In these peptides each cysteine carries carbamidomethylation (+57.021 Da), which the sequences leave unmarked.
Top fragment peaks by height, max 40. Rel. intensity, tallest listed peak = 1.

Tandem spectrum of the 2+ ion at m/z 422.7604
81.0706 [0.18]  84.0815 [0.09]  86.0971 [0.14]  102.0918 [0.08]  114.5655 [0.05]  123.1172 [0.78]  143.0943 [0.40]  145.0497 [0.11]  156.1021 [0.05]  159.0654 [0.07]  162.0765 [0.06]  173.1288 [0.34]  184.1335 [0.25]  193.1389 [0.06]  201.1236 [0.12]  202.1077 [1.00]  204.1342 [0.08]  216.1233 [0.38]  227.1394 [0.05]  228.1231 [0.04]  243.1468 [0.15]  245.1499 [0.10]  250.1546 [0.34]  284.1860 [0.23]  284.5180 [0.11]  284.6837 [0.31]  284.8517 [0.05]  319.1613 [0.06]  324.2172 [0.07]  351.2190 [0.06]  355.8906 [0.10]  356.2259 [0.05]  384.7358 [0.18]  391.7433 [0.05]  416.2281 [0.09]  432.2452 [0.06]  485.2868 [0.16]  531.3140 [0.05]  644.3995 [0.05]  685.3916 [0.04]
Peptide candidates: {"SLLVLDGK": "90%"}
Precursor error: -0.4 ppm
Matched intensity: 15%
Backbone bonds with an ion: 5 of 7
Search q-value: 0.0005
From protein: inositol-phosphate phosphatase (Esi_0006_0139, D8LQJ2)
Peak annotations: 204.1342 y(2); 319.1613 y(3); 432.2452 y(4); 531.3140 y(5); 644.3995 y(6); 201.1236 b(2); 173.1288 a(2); 84.0815 Imm-K-17; 86.0971 Imm-L/I

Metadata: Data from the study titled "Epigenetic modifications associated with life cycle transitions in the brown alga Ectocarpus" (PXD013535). The analysed material came from Ectocarpus siliculosus. Sample details: strain: Ec32; material: histones from isolated nuclei; extract: acid-extracted histones, SDS-PAGE gel band, protease digest. Protein digestion was performed with trypsin. Acquisition: HCD on Q Exactive HF-X.